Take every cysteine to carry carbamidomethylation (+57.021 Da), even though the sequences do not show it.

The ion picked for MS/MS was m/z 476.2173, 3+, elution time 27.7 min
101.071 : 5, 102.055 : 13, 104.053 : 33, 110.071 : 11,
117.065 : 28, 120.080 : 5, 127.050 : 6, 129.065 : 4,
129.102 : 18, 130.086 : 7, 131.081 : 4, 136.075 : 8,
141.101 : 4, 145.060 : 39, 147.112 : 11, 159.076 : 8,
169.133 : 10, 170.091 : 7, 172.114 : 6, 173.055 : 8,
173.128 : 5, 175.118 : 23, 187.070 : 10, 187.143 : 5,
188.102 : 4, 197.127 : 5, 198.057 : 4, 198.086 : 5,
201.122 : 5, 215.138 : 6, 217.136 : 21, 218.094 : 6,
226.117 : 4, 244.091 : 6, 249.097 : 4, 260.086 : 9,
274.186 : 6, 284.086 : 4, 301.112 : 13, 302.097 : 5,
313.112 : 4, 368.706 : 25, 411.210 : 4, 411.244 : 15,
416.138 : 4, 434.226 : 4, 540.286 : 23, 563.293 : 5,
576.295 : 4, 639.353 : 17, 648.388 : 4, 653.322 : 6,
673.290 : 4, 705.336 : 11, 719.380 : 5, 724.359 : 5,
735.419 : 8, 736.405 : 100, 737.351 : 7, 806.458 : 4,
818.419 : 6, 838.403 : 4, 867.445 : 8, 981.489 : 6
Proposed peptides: {"SGDGENMPVEHVR": "almost certain, 99%"}
Modified residues: none | Molecular formula: C57H91N19O22S | Monoisotopic mass: 1425.6307 Da | Precursor error: -0.4 ppm | Matched intensity: 67% | Cleavages seen: 10 of 12 | Protein: Cytoplasmic FMR1-interacting protein (CYFIP1, A0A671VRQ2) | Species: Sparus aurata | Observed mass: 1425.630 Da
Annotated peaks: 736.41 y6; 145.06 b2; 104.05 Imm-M; 117.07 a2; 368.71 y6^2; 540.29 y4; 175.12 y1; 639.35 y5; 411.24 y3; 102.06 Imm-E; 301.11 int. GEN; 110.07 Imm-H; 187.07 int. GE; 169.13 int. PV-CO; 260.09 b3; 867.45 y7; 173.06 int. GD; 159.08 int. GE-CO; 274.19 y2; 127.05 b2-H2O; 981.49 y8; 244.09 int. EN; 197.13 int. PV; 302.10 int. DGE; 719.38 y6-NH3; 434.23 y7^2; 416.14 int. DGEN; 284.09 int. DGE-H2O

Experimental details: The sample derives from Sparus aurata. Conditions of this sample: material: skin mucus; treatment: hypoxia. The proteins were cleaved with trypsin. Which instrument? Q Exactive.